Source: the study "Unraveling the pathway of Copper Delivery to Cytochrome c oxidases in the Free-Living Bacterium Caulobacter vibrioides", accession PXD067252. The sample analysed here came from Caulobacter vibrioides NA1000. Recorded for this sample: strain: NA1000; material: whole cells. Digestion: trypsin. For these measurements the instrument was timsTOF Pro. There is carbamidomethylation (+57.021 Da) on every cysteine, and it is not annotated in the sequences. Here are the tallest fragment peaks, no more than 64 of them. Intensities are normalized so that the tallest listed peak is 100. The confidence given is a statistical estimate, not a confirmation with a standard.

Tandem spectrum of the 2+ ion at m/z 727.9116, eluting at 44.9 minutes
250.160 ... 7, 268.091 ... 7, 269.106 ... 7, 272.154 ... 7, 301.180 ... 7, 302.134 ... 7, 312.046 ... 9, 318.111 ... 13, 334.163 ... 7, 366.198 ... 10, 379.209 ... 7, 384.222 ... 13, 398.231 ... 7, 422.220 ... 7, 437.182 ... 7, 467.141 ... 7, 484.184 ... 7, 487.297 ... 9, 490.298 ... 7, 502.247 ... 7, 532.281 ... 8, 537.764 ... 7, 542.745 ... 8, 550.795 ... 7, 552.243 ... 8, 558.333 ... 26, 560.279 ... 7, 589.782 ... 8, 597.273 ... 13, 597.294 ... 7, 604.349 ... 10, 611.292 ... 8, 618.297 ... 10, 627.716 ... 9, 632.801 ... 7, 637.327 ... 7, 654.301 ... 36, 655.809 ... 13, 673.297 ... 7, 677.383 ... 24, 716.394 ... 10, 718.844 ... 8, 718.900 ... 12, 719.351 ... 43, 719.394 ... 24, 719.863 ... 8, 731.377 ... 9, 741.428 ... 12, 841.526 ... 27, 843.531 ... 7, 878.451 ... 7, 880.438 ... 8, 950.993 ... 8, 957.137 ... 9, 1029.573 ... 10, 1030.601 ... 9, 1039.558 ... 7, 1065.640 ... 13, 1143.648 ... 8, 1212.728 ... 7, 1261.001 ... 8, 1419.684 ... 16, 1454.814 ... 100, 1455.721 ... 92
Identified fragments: {"487.297": "y4", "558.333": "y5 +A", "841.526": "y8 +LGL", "1029.573": "y10 +GM", "1143.648": "y11 +N", "677.383": "y13++ +PL", "597.273": "b6-NH3", "880.438": "b9-NH3", "718.900": "prec-H2O++", "719.394": "prec-NH3++", "1454.814": "prec"}
Plausible peptides:
  TPLNGMLGLAQALR | 90%
Modifications: none
Theoretical neutral mass: 1453.8075 Da
Mass error: +0.8 ppm
Matched intensity: 31%
Cleavages seen: 6 of 13
Protein match: histidine kinase (CCNA_03171, A0A0H3CCG2)
Observed mass: 1453.809 Da
Order taken from the database: P2-L3, G5-M6, L7-L9, Q11-R14